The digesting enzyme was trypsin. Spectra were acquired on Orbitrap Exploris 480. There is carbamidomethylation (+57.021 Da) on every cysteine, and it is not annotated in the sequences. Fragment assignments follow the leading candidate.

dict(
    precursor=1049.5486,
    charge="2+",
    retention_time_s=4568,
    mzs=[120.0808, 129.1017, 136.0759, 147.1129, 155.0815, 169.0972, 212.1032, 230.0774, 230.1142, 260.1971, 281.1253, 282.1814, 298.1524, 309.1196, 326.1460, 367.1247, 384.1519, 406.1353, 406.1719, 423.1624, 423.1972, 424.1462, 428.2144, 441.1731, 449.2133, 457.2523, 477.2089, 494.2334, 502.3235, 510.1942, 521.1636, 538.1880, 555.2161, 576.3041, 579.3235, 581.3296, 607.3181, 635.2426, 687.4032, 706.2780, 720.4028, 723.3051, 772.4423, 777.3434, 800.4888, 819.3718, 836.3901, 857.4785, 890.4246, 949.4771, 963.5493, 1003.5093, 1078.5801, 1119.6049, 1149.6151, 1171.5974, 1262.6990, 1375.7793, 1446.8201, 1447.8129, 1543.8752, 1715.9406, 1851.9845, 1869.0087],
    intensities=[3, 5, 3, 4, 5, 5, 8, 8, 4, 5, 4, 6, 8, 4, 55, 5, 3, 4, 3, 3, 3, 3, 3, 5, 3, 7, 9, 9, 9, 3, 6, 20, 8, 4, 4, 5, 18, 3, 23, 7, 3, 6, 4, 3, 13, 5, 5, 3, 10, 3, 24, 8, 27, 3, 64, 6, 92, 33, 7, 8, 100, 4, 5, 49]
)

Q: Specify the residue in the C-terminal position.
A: Lysine, i.e. K.

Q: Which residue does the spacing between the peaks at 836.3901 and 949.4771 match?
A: The gap amounts to 113.0870; the matching residue is leucine or isoleucine (L/I) at residue mass 113.0841.

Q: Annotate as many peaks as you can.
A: y1-H2O (129.1017); Imm-Y (136.0759); y1 (147.1129); int. PG (155.0815); int. PA (169.0972); int. NP (212.1032); b2 (230.0774); y2 (260.1971); int. PAI (282.1814); b3-H2O (309.1196); int. NPGG (326.1460); b4-NH3 (367.1247); b4 (384.1519); b5-H2O (423.1624); int. PGGNP (423.1972); b5-NH3 (424.1462); int. LGQE (428.2144); b5 (441.1731); int. PGGNPA (494.2334); y4 (502.3235); b6-NH3 (538.1880); b6 (555.2161); int. PAILAD (581.3296); b7-NH3 (635.2426); y6 (687.4032); b8-NH3 (706.2780); b8 (723.3051); y14++ (772.4423); y7 (800.4888); b9 (836.3901); b10 (949.4771); y8 (963.5493); y9 (1078.5801); y10 (1149.6151); y11 (1262.6990); y12 (1375.7793); y13 (1446.8201); y13 M+1 (1447.8129); y14 (1543.8752); y18-NH3 (1851.9845); y18 (1869.0087)

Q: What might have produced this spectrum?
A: DNPGGNPAILADYLGQEILK
Chance of being right: 99%

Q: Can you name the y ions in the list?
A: y1, y2, y4, y6, y7, y8, y9, y10, y11, y12, y13, y14 and y18.

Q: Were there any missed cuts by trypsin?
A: Count: 0.

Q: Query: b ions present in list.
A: b2, b4, b5, b6, b8, b9 and b10.

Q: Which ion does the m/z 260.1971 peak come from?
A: Assignment for m/z 260.1971: y2, i.e. the last 2 residues (LK), charge 1+.